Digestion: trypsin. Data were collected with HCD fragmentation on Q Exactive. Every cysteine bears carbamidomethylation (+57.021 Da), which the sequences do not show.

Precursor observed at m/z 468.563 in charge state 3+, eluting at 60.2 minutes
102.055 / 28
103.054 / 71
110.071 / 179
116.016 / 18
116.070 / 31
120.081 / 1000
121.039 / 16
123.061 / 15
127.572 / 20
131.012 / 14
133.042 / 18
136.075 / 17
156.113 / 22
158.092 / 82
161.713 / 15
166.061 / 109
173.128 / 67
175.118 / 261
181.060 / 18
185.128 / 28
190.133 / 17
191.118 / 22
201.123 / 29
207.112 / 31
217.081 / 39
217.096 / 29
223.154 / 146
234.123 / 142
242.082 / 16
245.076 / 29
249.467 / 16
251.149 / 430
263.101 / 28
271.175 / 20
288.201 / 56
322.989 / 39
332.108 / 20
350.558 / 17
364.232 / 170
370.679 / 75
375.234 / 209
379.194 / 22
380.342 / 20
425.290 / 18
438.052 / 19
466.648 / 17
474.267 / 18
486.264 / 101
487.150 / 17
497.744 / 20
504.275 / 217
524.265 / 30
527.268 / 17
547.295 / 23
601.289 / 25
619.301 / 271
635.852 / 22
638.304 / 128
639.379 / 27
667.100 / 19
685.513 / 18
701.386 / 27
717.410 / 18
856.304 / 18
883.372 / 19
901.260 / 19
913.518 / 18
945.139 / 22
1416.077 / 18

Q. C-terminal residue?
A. The residue is arginine (R).

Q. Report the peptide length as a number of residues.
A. The peptide has 11 residues.

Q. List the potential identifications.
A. LHICNFDESLR
Match probability: 0.99

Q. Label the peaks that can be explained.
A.
102.06  immonium E
110.07  immonium H
120.08  immonium F
133.04  immonium C(cam)
158.09  y1-NH3
173.13  int. SL-CO
175.12  y1
201.12  int. SL
217.08  int. ES
223.15  a2
245.08  int. DE
251.15  b2
263.10  int. FD
271.18  y2-NH3
288.20  y2
332.11  int. DES
364.23  b3
375.23  y3
486.26  y4-H2O
504.28  y4
524.27  b4
601.29  y5-H2O
619.30  y5
638.30  b5
883.37  b7-NH3

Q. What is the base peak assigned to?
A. The ion immonium F accounts for m/z 120.081: the immonium ion of phenylalanine.

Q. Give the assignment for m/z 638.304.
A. It is b5 at m/z 638.304: the first 5 residues (LHICN), charge 1+.

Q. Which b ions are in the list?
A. b2, b3, b4 and b5.

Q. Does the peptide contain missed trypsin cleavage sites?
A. Missed sites: 0.